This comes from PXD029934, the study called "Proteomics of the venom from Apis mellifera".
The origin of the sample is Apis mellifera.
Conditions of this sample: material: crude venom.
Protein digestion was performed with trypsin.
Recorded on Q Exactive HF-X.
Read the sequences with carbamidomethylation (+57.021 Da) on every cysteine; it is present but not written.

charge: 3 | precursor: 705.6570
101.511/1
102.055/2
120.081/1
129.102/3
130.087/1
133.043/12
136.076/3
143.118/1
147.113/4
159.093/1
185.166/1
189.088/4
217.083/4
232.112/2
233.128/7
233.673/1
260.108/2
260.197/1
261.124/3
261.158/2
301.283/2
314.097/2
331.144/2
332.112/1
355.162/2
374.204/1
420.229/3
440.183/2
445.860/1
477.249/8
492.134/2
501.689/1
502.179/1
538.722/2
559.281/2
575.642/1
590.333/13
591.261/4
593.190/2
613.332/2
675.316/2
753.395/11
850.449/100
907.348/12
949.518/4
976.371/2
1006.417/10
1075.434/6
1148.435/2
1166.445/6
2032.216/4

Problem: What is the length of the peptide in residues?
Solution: 18 residues long.

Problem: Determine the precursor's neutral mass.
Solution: The expression (m/z − 1.00728) × 3 evaluates to 2113.949 Da.

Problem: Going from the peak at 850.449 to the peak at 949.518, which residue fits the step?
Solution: The gap comes to 99.069. The residue that fits is valine (V), residue mass 99.068.

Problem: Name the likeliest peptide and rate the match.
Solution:
1. DTDCTKGEVCVPYLGCIK - secure, 99%

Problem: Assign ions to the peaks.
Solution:
102.06,imm. E
129.10,y1-H2O
130.09,y1-NH3
133.04,imm. C(cam)
136.08,imm. Y
147.11,y1
189.09,a2
217.08,b2
232.11,internal VC-CO
233.13,internal PY-CO
260.11,internal VC
260.20,y2
261.12,internal PY
314.10,b3-H2O
331.14,internal LGC
332.11,b3
420.23,y3
477.25,y4
590.33,y5
591.26,internal PYLGC
593.19,b5
753.40,y6
850.45,y7
907.35,b8
949.52,y8
1006.42,b9
1148.44,b10-H2O
1166.45,b10

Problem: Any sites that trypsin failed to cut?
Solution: The missed-cleavage count is 1, with no cut after K6.

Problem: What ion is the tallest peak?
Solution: The peak at m/z 850.449 belongs to y7, i.e. the last 7 residues (PYLGCIK), charge 1+.

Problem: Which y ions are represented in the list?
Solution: y1, y2, y3, y4, y5, y6, y7 and y8.